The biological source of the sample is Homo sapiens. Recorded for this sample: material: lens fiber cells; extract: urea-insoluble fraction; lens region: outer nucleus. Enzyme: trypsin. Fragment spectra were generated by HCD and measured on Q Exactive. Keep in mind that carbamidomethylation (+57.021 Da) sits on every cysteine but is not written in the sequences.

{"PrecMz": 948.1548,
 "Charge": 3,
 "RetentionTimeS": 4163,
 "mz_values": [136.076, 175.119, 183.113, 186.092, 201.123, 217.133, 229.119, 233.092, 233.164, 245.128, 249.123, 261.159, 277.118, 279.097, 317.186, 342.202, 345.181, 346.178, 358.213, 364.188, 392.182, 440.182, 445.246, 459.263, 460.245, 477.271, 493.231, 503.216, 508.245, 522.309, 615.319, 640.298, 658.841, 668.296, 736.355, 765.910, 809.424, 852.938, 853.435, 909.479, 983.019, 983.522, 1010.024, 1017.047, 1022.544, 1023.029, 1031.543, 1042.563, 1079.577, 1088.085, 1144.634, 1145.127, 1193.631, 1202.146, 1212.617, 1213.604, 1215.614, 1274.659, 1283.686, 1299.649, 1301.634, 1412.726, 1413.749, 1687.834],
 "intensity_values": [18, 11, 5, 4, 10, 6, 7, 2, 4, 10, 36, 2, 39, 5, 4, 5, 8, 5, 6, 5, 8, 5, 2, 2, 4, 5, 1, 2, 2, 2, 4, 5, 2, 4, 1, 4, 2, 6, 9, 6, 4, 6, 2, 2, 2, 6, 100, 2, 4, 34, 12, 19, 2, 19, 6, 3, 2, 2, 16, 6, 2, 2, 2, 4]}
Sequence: FEYDLLPFLSSTISPYYRQSLFR, confident
Formula: C136H196N30O37 | Calculated mass: 2841.4378 Da | Precursor mass error: +1.7 ppm | Intensity explained: 89% | Bond coverage: 14 of 22 | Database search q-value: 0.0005 | Protein match: Alpha-crystallin A chain (CRYAA, P02489) | Species: Homo sapiens | Cleavage: one end was not made by the enzyme | Order not fixed by the main ion series: F1-E2, T12-I13, P15-Q19, S20-F22
Annotated peaks: 1031.543: y17^2, 277.118: b2, 249.123: a2, 1088.085: y18^2, 1145.127: y19^2+i, 1202.146: y20^2, 136.076: Y immonium, 1283.686: y21^2, 1144.634: y19^2, 175.119: y1, 245.128: int(PF), 201.123: int(LS), 853.435: y14^2+i, 392.182: int(YDL), 229.119: int(DL), 909.479: y15^2, 217.133: int(PF-28), 1212.617: y9-17, 983.522: y16^2+i, 1023.029: y17-17^2, 852.938: y14^2, 358.213: int(LPF), 1299.649: y10-17, 183.113: int(LS-18), 279.097: int(YD), 342.202: int(DLL), 640.298: a5, 440.182: b3, 983.019: y16^2, 1079.577: y18-17^2, 668.296: b5, 233.164: int(FL-28), 765.910: y12^2, 615.319: y9^2, 1687.834: y14-17, 1193.631: y20-17^2, 445.246: int(PFLS), 261.159: int(FL), 809.424: y13^2, 658.841: y10^2, 1022.544: y17-18^2, 1274.659: y21-18^2, 522.309: y4, 1412.726: y11-17